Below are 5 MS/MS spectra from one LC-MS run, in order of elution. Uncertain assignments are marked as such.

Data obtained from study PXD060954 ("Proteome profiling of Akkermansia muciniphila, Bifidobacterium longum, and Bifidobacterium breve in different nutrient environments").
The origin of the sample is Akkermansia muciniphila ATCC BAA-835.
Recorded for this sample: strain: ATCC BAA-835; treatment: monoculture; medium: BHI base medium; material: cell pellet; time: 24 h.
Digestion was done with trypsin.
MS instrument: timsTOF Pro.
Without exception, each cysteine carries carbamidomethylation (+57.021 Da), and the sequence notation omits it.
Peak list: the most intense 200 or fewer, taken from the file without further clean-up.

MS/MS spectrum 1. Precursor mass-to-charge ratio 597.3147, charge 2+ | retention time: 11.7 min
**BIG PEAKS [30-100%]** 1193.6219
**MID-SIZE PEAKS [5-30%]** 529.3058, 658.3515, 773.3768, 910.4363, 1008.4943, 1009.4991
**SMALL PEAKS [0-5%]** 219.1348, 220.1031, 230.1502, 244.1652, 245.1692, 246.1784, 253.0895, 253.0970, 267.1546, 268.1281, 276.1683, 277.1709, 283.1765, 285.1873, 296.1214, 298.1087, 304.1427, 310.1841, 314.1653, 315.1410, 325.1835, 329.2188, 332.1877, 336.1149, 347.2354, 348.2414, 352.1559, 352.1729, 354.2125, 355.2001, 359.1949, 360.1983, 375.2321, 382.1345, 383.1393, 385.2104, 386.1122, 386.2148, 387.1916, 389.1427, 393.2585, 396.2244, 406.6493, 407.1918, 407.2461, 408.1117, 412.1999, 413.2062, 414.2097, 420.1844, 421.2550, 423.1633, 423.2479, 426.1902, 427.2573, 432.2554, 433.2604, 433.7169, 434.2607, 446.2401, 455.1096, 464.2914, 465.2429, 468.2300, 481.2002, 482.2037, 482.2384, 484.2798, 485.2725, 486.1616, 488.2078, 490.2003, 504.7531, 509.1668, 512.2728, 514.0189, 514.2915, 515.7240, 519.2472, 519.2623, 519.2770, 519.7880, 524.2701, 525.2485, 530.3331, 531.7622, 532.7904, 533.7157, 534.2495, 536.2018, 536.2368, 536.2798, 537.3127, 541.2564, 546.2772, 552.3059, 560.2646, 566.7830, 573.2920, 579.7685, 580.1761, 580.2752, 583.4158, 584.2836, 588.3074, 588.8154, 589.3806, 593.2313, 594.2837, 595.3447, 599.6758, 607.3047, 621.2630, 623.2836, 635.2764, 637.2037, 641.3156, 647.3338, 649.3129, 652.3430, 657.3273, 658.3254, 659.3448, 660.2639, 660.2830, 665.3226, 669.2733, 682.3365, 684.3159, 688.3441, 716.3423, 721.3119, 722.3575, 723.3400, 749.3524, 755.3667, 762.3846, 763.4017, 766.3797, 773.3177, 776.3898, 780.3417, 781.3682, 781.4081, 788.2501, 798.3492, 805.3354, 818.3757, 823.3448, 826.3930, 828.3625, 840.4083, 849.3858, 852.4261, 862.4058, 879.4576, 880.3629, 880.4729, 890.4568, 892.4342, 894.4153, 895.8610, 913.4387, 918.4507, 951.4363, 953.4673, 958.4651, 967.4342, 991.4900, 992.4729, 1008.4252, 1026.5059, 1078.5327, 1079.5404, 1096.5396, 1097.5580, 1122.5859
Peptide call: AIVHDEPGVTR (almost certain, 99%)
Monoisotopic mass: 1192.6200 Da; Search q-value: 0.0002; Protein match: GTPase Der (der, B2UMV5); Protein positions: 30-40; Organism: Akkermansia muciniphila
Fragment annotation: 276.1683 [y2], 375.2321 [y3], 382.1345 [internal-HDE], 383.1393 [internal-HDE isotope], 387.1916 [y7++], 393.2585 [a4], 421.2550 [b4], 432.2554 [y4], 465.2429 [internal-IVHD], 481.2002 [internal-VHDE], 529.3058 [y5], 536.2798 [b5], 588.3074 [precursor-H2O++], 641.3156 [y6-NH3], 658.3515 [y6], 665.3226 [b6], 755.3667 [y7-H2O], 762.3846 [b7], 773.3768 [y7], 892.4342 [y8-H2O], 910.4363 [y8], 991.4900 [y9-H2O], 992.4729 [y9-NH3], 1009.4991 [y9], 1122.5859 [y10], 1193.6219 [precursor]

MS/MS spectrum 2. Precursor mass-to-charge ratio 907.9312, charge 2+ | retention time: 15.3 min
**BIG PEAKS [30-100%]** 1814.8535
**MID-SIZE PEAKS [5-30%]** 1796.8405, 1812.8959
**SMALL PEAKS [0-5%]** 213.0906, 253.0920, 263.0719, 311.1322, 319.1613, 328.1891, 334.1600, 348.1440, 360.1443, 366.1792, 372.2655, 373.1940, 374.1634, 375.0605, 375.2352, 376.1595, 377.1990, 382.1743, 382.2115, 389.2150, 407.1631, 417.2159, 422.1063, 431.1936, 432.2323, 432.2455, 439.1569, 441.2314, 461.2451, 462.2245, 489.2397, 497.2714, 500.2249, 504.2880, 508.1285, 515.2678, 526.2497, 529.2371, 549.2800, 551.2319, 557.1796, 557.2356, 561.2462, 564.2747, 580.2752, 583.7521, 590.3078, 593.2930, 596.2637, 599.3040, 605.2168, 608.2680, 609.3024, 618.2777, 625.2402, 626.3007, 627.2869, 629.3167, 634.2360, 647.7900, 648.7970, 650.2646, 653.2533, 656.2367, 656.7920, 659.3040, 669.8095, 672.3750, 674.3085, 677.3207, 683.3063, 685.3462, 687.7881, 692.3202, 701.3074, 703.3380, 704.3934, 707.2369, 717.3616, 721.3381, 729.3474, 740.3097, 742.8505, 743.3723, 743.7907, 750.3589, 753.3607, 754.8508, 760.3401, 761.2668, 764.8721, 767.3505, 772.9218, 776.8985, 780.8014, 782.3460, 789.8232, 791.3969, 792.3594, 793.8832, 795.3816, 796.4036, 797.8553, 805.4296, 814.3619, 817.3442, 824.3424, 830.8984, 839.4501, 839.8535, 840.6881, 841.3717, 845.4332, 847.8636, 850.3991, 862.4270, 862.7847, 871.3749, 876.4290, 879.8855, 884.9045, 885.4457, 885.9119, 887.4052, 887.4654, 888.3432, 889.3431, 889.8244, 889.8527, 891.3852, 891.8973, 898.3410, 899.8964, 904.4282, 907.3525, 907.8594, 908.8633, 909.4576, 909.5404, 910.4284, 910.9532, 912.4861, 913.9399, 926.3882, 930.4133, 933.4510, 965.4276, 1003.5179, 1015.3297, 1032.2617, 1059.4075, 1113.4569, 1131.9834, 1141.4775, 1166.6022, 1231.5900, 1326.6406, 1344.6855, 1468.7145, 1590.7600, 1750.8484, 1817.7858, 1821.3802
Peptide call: M(+15.99)DIIHDNAADLSALN(+0.98)GK (more likely than not, 75%)
Fragment annotation: 263.0719 [b2], 319.1613 [y3], 376.1595 [b3], 432.2455 [y4], 461.2451 [a4], 489.2397 [b4], 590.3078 [y6], 626.3007 [b5], 647.7900 [b12-H2O++], 656.7920 [b12++], 677.3207 [b6-CH4SO], 683.3063 [b13-H2O++], 692.3202 [b13++], 776.8985 [y15++], 797.8553 [b15-NH3++], 926.3882 [b8], 1326.6406 [y13], 1814.8535 [precursor]

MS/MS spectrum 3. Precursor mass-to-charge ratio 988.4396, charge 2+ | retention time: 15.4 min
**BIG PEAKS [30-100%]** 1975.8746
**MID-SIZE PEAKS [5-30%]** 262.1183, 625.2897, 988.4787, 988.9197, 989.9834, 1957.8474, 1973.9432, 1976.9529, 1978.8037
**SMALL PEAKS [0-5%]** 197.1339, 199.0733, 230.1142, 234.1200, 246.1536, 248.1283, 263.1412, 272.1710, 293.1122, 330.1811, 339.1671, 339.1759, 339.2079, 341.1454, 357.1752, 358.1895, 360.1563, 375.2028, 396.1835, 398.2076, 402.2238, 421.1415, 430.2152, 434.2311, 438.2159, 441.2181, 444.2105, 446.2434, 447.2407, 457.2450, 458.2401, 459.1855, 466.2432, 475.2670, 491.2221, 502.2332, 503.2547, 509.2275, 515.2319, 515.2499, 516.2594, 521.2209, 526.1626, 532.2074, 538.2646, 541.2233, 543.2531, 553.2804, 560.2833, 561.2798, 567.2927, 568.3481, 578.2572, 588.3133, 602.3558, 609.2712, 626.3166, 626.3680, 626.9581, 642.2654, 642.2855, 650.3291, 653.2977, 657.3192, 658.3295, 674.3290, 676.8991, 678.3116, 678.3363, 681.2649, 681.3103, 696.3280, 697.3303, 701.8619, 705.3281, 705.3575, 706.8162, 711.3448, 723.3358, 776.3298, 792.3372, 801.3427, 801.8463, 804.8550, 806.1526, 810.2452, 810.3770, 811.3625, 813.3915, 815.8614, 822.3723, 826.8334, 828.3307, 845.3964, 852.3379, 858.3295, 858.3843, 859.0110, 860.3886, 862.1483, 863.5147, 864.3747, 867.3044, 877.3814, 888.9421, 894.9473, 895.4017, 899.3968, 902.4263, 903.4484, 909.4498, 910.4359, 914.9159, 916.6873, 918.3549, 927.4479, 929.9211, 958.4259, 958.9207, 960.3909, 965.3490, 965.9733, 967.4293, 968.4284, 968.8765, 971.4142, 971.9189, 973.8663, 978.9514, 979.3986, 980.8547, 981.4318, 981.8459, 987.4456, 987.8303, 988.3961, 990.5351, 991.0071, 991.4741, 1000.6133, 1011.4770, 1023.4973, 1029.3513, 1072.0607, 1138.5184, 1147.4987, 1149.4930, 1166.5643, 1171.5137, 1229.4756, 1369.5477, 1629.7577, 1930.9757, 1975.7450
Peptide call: FNLAGGYDDNVNASNYNK (more likely than not, 65%)
Fragment annotation: 234.1200 [a2], 262.1183 [b2], 375.2028 [b3], 446.2434 [b4], 475.2670 [a5], 503.2547 [b5], 538.2646 [y4], 543.2531 [b6-NH3], 560.2833 [b6], 625.2897 [y5], 678.3116 [y6-H2O], 696.3280 [y6], 705.3281 [b7-H2O], 723.3358 [b7], 792.3372 [y15-H2O++], 801.3427 [y15++], 801.8463 [y15++ isotope], 810.3770 [y7], 909.4498 [y8], 914.9159 [y17++], 1023.4973 [y9], 1138.5184 [y10], 1149.4930 [b11-NH3], 1975.8746 [precursor]

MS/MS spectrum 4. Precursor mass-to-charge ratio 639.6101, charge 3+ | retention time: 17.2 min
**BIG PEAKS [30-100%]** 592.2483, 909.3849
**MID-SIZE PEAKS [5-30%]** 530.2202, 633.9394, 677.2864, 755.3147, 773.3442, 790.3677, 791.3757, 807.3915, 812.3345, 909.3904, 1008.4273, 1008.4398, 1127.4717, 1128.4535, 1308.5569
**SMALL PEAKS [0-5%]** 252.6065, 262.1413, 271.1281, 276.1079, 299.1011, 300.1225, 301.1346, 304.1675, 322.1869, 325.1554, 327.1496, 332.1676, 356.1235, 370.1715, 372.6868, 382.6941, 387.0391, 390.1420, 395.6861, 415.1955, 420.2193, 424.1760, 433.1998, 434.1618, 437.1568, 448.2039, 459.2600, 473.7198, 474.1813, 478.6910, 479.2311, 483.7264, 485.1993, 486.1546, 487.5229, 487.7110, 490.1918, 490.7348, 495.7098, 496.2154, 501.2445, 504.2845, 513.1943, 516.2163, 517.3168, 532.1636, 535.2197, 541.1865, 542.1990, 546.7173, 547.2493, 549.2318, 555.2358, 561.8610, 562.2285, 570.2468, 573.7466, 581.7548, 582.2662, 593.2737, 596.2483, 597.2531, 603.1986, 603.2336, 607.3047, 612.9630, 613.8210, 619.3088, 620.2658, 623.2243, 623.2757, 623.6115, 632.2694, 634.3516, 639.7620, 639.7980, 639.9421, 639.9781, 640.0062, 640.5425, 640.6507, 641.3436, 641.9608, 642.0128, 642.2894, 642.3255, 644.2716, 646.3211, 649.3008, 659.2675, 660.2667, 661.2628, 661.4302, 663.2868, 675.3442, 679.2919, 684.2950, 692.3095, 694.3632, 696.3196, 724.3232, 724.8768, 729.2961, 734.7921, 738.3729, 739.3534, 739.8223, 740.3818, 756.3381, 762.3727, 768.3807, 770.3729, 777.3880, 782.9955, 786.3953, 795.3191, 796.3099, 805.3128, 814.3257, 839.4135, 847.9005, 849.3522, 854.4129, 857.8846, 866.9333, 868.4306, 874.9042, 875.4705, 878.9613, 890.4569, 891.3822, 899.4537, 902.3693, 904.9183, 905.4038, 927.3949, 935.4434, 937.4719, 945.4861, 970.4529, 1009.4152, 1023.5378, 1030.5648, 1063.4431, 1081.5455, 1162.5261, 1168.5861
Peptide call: DKDGNFIW(+31.99)PGYGDNMR (highly likely, 90%)
Monoisotopic mass: 1915.8159 Da; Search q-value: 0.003; Protein match: Phosphoenolpyruvate carboxykinase [GTP] (pckG, A0A2N8IW87); Protein positions: 507-522; Organism: Akkermansia muciniphila
Fragment annotation: 395.6861 [b7++], 415.1955 [internal-KDGN], 479.2311 [internal-FIW(+31.99)], 490.1918 [internal-PGYGD], 495.7098 [b8-H2O++], 496.2154 [b8-H2O++ isotope], 513.1943 [b5-NH3], 530.2202 [b5], 535.2197 [y4], 555.2358 [y9-H2O++], 581.7548 [b10++], 592.2483 [y5], 593.2737 [internal-NFIW(+31.99)], 633.9394 [precursor-NH3+++], 659.2675 [b6-H2O], 660.2667 [b6-NH3], 663.2868 [b11++], 677.2864 [b6], 755.3147 [y6], 762.3727 [a7], 773.3442 [b7-NH3], 790.3677 [b7], 791.3757 [b7 isotope], 795.3191 [y7-NH3], 812.3345 [y7], 891.3822 [y8-H2O], 909.3904 [y8], 1008.4398 [b8], 1127.4717 [y9], 1162.5261 [b10], 1308.5569 [b11-NH3]

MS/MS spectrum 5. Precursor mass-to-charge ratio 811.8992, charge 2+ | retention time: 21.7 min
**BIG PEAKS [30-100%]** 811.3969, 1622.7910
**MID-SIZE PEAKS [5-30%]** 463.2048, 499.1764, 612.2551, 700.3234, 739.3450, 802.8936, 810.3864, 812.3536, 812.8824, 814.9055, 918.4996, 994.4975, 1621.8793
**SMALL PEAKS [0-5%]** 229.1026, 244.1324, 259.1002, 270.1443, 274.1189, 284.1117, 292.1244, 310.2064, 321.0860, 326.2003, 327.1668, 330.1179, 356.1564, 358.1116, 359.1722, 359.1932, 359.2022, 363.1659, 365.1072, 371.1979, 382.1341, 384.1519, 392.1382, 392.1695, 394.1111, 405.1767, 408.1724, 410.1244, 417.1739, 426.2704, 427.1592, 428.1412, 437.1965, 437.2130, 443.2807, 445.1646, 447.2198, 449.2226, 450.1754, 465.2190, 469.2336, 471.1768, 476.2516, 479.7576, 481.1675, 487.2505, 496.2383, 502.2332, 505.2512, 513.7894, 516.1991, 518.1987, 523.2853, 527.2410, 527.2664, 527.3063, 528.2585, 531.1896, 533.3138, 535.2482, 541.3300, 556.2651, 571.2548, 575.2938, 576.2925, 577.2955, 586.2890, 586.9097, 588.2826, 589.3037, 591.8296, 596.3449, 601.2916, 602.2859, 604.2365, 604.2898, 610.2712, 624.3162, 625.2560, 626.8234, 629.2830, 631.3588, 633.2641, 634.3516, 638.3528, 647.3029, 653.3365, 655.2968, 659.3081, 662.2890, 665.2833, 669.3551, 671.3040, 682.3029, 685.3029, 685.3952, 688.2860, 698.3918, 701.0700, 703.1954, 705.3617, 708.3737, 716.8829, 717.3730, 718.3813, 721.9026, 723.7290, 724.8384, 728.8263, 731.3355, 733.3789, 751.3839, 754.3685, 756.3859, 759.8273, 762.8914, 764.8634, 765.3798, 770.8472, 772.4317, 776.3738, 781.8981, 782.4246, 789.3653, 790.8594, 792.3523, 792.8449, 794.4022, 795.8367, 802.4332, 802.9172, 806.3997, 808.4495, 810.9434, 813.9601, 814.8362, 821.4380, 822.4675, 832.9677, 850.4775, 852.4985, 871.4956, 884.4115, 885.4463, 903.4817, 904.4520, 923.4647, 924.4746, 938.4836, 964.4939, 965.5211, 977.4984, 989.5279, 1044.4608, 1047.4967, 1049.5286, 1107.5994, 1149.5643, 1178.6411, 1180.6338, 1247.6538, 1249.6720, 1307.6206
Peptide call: NN(+0.98)GSAALALAYIACGR (highly likely, 95%)
Monoisotopic mass: 1621.7882 Da; Protein match: Inositol-1-monophosphatase (Amuc_1242, B2URI2); Protein positions: 182-197; Organism: Akkermansia muciniphila
Fragment annotation: 259.1002 [a3], 392.1695 [y3], 427.1592 [b5-H2O], 428.1412 [b5-NH3], 445.1646 [b5], 463.2048 [y4], 499.1764 [b6-NH3], 516.1991 [b6], 576.2925 [y5], 601.2916 [a7], 612.2551 [b7-NH3], 629.2830 [b7], 682.3029 [b8-H2O], 700.3234 [b8], 739.3450 [y6], 802.8936 [precursor-H2O++], 923.4647 [y8], 977.4984 [y9-NH3], 994.4975 [y9], 1047.4967 [b11], 1107.5994 [y10], 1178.6411 [y11], 1249.6720 [y12], 1622.7910 [precursor]